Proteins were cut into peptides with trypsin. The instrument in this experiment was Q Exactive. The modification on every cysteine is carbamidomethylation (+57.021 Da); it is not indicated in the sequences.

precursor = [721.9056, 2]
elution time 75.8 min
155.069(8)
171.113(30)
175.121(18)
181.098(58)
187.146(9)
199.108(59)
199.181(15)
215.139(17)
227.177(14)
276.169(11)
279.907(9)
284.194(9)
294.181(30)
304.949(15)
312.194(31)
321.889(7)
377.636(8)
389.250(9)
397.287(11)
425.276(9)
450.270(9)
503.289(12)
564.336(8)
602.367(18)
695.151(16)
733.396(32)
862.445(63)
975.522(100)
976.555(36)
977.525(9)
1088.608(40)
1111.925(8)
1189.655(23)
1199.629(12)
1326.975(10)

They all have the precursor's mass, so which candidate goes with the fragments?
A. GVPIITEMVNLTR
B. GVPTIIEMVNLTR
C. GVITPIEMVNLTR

Best fit: B
The matched b and y ions number 8 for A, 10 for B and 8 for C.

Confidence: almost certain
Marked peaks: 171.113 is internal PT-28 | 175.121 is y1 | 181.098 is internal PT-18 | 199.108 is internal PT | 215.139 is internal TI | 276.169 is y2 | 389.250 is y3 | 425.276 is internal PTII | 450.270 is b5-18 | 503.289 is y4 | 602.367 is y5 | 733.396 is y6 | 862.445 is y7 | 975.522 is y8 | 1088.608 is y9 | 1189.655 is y10